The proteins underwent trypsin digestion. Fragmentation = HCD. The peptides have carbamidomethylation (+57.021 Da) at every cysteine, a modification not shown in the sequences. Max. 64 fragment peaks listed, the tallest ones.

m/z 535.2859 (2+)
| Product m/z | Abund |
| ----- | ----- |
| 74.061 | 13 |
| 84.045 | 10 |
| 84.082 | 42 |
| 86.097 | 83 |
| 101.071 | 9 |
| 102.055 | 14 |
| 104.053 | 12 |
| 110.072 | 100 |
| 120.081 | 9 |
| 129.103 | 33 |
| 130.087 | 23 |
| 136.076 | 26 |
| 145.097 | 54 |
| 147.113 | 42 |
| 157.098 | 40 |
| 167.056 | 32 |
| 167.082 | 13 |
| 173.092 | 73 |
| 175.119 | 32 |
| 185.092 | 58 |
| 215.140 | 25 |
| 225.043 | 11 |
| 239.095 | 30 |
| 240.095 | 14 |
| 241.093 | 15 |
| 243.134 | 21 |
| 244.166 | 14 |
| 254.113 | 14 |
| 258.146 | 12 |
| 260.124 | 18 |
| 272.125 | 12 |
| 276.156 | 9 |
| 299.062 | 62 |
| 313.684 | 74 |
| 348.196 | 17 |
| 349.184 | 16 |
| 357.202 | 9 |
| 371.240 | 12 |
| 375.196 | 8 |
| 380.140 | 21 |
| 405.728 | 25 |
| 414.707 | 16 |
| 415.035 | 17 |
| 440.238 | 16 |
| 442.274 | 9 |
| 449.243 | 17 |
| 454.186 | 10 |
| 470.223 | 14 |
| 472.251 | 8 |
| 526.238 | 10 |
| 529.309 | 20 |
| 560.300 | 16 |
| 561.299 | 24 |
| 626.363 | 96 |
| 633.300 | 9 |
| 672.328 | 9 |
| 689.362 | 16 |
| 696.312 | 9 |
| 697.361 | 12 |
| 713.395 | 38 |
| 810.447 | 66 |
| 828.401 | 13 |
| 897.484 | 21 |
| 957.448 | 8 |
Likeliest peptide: TASPSPSAPVR (0.99)
Elemental formula: C45H76N14O16
Precursor error: +0.8 ppm
Explained intensity: 39%
Measured neutral mass: 1068.557 Da
Matched peaks: 175.119 is y1+; 371.240 is y3+; 442.274 is y4+; 529.309 is y5+; 626.363 is y6+; 313.684 is y6++; 713.395 is y7+; 357.202 is y7++; 810.447 is y8+; 405.728 is y8++; 897.484 is y9+; 449.243 is y9++; 173.092 is b2+; 260.124 is b3+; 348.196 is y7-H2O++; 440.238 is y9-H2O++; 74.061 is a1+; 145.097 is a2+; 254.113 is int. SPS-H2O; 272.125 is int. SPS